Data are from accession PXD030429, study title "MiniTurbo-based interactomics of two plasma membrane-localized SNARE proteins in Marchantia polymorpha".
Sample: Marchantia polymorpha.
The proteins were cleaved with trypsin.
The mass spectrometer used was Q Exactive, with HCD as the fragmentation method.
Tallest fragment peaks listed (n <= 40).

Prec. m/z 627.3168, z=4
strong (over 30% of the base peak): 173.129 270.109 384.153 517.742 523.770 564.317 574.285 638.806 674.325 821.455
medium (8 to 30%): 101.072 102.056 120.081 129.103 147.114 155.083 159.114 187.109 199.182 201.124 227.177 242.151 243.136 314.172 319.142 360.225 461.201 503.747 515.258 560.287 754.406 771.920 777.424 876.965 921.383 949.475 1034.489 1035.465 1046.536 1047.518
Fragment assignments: 147.114 [y(1)], 360.225 [y(3)], 564.317 [y(5)], 777.424 [y(7)], 949.475 [y(9)], 1046.536 [y(10)], 523.770 [y(10)++], 187.109 [b(2)], 461.201 [b(8)++], 517.742 [b(9)++], 574.285 [b(10)++], 638.806 [b(11)++], 674.325 [b(12)++], 129.103 [y(1)-H2O], 515.258 [y(10)-NH3++], 159.114 [a(2)], 155.083 [int PG], 199.182 [int LL-CO], 227.177 [int LL], 243.136 [int LE], 270.109 [int PGD], 314.172 [int EAL], 319.142 [int GFN], 384.153 [int PGDN], 102.056 [Imm-E], 120.081 [Imm-F]
ID: SVEMHHEALLEALPGDNVGFNVK 99%
PTMs: none; Chemical formula: C110H172N30O35S; Calculated mass: 2505.2322 Da; Mass error: +2.3 ppm; Explained intensity: 77%; Bond coverage: 12 of 22; Observed mass: 2505.238 Da